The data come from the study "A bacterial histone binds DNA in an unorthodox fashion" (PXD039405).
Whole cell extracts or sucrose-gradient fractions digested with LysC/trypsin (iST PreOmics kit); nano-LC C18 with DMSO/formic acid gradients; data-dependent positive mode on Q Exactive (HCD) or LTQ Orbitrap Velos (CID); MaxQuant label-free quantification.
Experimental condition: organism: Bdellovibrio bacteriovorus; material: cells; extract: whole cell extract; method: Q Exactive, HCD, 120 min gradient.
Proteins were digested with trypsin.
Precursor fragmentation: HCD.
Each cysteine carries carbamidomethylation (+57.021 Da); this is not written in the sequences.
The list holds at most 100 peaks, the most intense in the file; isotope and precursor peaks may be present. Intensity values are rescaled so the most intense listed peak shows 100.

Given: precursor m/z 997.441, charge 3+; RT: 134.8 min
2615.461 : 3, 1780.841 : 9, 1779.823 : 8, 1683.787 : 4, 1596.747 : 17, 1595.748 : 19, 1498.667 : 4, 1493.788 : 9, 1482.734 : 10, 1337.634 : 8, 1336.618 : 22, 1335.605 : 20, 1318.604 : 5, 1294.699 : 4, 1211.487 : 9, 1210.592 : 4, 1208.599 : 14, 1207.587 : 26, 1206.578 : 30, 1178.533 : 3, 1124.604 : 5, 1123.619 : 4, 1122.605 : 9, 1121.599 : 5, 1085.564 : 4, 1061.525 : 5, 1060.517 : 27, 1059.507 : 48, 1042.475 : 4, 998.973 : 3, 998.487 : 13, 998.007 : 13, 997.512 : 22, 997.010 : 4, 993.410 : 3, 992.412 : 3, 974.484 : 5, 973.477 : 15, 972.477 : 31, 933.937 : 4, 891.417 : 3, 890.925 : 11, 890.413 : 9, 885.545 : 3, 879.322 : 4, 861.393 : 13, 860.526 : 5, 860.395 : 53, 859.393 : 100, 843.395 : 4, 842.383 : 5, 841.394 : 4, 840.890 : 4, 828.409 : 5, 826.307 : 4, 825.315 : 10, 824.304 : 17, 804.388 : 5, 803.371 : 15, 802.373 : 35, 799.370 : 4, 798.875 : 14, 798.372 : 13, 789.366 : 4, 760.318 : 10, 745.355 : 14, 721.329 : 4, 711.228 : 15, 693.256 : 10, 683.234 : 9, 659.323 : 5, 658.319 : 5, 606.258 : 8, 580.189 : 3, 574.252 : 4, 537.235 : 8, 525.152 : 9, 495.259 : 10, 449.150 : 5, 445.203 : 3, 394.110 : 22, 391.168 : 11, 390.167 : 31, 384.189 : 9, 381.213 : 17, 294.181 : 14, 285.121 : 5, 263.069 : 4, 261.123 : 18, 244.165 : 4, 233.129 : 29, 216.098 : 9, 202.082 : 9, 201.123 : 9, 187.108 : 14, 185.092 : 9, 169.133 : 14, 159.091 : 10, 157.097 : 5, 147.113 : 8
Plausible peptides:
* MM[Oxidation]DMWLSVNSPSPYEFSLGGSYNSFK [low, 55%]
* M[Oxidation]MDMWLSVNSPSPYEFSLGGSYNSFK [low, 45%]
The site of the modification is ambiguous.
From protein: Uncharacterized protein (Bd1104, Q6MNX3)
Protein positions: 94-119
Measured neutral mass: 2989.301 Da
Peak assignments for the first candidate: y1 at 147.113 | int(SP-CO) at 157.097 | imm W at 159.091 | int(SP) at 185.092 | int(SV) at 187.108 | int(LS) at 201.123 | int(NS) at 202.082 | int(PY-CO) at 233.129 | int(PY) at 261.123 | int(M[Oxidation]D) at 263.069 | y2 at 294.181 | y3 at 381.213 | int(PYE) at 390.167 | int(PYE)+i at 391.168 | b3 at 394.110 | y4 at 495.259 | b4 at 525.152 | int(PYEF) at 537.235 | int(PSPYE) at 574.252 | int(M[Oxidation]DMW) at 580.189 | y5 at 658.319 | a5 at 683.234 | b5 at 711.228 | y6 at 745.355 | b6-CH4SO at 760.318 | y14-H2O^2 at 789.366 | y14^2 at 798.372 | y14^2+i at 798.875 | y14^2+2i at 799.370 | y7 at 802.373 | y7+i at 803.371 | y8 at 859.393 | y8+i at 860.395 | y8+2i at 861.393 | y16^2 at 890.413 | y17^2 at 933.937 | y9 at 972.477 | y9+i at 973.477 | y9+2i at 974.484 | b8-H2O at 992.412 | b8-H2O+i at 993.410 | y10-NH3 at 1042.475 | y10 at 1059.507 | y10+i at 1060.517 | y10+2i at 1061.525 | y11 at 1206.578 | y11+i at 1207.587 | y11+2i at 1208.599 | b10 at 1211.487 | y12-NH3 at 1318.604 | y14 at 1595.748 | y14+i at 1596.747 | y16 at 1779.823 | y16+i at 1780.841